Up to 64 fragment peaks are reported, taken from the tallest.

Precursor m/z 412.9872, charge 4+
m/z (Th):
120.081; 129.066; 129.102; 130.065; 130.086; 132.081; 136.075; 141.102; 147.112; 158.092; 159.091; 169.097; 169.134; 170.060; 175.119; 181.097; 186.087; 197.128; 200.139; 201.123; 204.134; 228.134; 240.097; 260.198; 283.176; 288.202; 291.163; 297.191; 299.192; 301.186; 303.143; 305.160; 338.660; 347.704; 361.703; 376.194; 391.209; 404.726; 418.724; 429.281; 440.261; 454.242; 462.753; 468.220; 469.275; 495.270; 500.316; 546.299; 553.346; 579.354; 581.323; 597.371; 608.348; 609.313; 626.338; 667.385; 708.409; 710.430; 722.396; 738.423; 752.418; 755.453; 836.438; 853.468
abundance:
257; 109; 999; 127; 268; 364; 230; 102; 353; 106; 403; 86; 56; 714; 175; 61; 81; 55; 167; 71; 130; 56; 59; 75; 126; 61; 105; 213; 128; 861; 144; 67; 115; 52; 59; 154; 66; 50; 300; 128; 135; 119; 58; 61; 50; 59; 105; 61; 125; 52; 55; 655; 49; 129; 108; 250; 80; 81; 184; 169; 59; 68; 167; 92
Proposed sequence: WSRPVLNAQPAKPGK, 99%
Mods: none; Calculated monoisotopic mass: 1647.9209 Da; Intensity explained: 61%; Protein match: Large ribosomal subunit protein uL13 (110677764, Q1HR63); Residues: 212-226; Taxon: Aedes aegypti; Neutral mass: 1647.920 Da; Order taken from the database: W1-V5, L6-N7
Peaks accounted for: [(129.102, "y1-18"), (130.086, "y1-17"), (141.102, "int(PA-28)"), (147.112, "y1"), (158.092, "int(NA-28)"), (159.091, "W immonium"), (169.097, "int(PA)"), (169.134, "int(PV-28)"), (186.087, "int(NA)"), (197.128, "int(PV)"), (200.139, "int(AK)"), (204.134, "y2"), (228.134, "int(LN)"), (283.176, "y3-18"), (297.191, "int(PAK)"), (299.192, "y6^2"), (301.186, "y3"), (305.160, "b5-17^2"), (361.703, "b6-17^2"), (418.724, "b7-17^2"), (429.281, "y4"), (440.261, "int(SRPV)"), (454.242, "b8-17^2"), (462.753, "b8^2"), (500.316, "y5"), (597.371, "y6"), (609.313, "b5-17"), (626.338, "b5"), (708.409, "y7-17"), (722.396, "b6-17"), (836.438, "b7-17"), (853.468, "b7")]

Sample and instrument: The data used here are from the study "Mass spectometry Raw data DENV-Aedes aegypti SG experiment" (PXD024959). The study's record names Aedes aegypti and Dengue virus. Digestion protease: trypsin.